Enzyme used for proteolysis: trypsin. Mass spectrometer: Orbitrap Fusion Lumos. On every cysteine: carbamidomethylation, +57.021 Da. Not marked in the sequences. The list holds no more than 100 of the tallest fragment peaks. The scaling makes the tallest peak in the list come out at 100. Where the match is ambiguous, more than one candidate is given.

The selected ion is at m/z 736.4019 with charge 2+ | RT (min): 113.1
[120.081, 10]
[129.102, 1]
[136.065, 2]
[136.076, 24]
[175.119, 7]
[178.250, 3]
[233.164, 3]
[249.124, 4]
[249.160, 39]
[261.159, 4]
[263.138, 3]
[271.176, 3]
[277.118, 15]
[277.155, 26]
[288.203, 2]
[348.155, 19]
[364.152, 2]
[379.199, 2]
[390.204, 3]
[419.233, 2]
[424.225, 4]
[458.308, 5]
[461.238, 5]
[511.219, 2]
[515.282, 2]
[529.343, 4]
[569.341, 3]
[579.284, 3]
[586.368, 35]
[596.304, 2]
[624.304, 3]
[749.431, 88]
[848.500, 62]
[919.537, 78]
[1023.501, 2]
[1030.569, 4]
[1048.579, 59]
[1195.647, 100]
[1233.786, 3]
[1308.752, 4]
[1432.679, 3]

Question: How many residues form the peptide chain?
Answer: 13 residues in total.

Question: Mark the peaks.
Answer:
120.081	immonium F
136.076	immonium Y
175.119	y1
233.164	int. LF-CO
249.124	int. FE-CO
249.160	a2
261.159	int. LF
263.138	int. VY
271.176	y2-NH3
277.118	int. FE
277.155	b2
288.203	y2
348.155	int. FEA
390.204	int. LFE
424.225	b3
458.308	y4
461.238	int. LFEA
529.343	y5
569.341	y6-NH3
586.368	y6
596.304	a5
624.304	b5
749.431	y7
848.500	y8
919.537	y9
1030.569	y10-H2O
1048.579	y10
1195.647	y11

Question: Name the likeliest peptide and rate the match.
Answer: YLFEAVYGAGIIR
Estimated probability: 99%
Not ruled out: none in contention

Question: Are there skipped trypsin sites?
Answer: No missed cleavages.

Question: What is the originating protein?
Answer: Uncharacterized protein SAV1921 (SAV1921, Q99SW6), residues 99 to 111.

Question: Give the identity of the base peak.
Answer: At m/z 1195.647 the ion is y11, which denotes the last 11 residues (FEAVYGAGIIR), charge 1+.

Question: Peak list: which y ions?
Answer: y1, y2, y4, y5, y6, y7, y8, y9, y10 and y11.